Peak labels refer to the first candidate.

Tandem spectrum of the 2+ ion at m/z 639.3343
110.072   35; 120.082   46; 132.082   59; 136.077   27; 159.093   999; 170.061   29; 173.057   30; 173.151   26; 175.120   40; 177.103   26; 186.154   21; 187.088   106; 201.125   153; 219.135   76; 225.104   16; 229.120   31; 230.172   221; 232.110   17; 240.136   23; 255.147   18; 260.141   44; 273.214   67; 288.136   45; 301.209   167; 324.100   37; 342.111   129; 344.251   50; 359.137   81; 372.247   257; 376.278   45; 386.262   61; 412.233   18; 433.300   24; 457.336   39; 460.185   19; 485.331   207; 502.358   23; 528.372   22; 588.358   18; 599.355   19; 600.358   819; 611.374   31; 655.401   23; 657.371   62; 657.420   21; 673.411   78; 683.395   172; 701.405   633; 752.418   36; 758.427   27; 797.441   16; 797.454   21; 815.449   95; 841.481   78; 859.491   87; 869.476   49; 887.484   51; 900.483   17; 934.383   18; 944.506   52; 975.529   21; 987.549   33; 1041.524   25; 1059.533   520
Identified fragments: 219.14 y2 | 301.21 b1 | 372.25 b2 | 485.33 b3 | 600.36 b4 | 701.41 b5 | 887.48 b6 | 944.51 b7 | 1059.53 b8 | 201.13 y2-H2O | 683.40 b5-H2O | 869.48 b6-H2O | 1041.52 b8-H2O | 273.21 a1 | 344.25 a2 | 457.34 a3 | 673.41 a5 | 859.49 a6 | 173.06 int GD | 229.12 int LD | 260.14 int TW-CO | 288.14 int TW | 359.14 int WGD | 460.19 int DTWG | 159.09 imm. W | 230.17 whole tag
Interpretation: (+229.16)-AALDTWGDIS [99%]
Mods: a TMT 6/10/11-plex tag on the N-terminus
Chemical formula: C54[13C]4H89N12[15N]O19
Calculated monoisotopic mass: 1276.6502 Da
Share of listed intensity explained: 78%
Bonds covered: 8 of 9
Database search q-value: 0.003
Specificity: one end was not made by the enzyme
Residues whose order the peaks leave open: I9-S10

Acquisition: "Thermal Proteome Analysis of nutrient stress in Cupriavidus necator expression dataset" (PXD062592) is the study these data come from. This sample is of Cupriavidus necator H16 origin. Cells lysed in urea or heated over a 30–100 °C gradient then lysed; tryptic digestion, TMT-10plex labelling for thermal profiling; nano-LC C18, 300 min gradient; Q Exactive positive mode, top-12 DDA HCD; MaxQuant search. The proteins were cleaved with trypsin. The instrument in this experiment was Q Exactive. Fragment peaks have been charge-reduced to 1+ wherever their charge could be determined.